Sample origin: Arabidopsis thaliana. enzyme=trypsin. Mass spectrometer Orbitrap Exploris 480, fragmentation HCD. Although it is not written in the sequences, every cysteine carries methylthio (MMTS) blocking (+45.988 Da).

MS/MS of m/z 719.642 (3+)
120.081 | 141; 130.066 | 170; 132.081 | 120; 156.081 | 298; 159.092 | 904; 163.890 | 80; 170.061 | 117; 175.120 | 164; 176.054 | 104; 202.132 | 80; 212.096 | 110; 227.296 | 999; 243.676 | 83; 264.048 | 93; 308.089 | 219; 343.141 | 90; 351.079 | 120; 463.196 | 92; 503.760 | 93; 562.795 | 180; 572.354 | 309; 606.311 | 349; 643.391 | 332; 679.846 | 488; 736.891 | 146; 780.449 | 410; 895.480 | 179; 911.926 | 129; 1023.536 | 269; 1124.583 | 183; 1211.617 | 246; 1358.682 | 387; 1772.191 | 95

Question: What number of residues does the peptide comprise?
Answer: Peptide length = 19 residues.

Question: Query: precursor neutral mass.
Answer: The value is 2155.904 Da, the product of (m/z − 1.00728) and 3.

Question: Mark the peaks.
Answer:
y1: 175.120
y6: 572.354
y7: 643.391
y8: 780.449
y9: 895.480
y10: 1023.536
y11: 1124.583
y11^2: 562.795
y12: 1211.617
y12^2: 606.311
y13: 1358.682
y13^2: 679.846
y10-NH3^2: 503.760
a2: 308.089
internal-CN: 264.048
internal-SCN: 351.079
imm. F: 120.081
imm. W: 159.092

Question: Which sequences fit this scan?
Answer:
* WCSCNIFSTQDHAAAAIAR | firm

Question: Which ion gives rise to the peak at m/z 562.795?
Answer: The ion at m/z 562.795 is y11^2, corresponding to the last 11 residues (TQDHAAAAIAR), charge 2+.

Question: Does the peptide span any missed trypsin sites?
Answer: Missed sites: 0.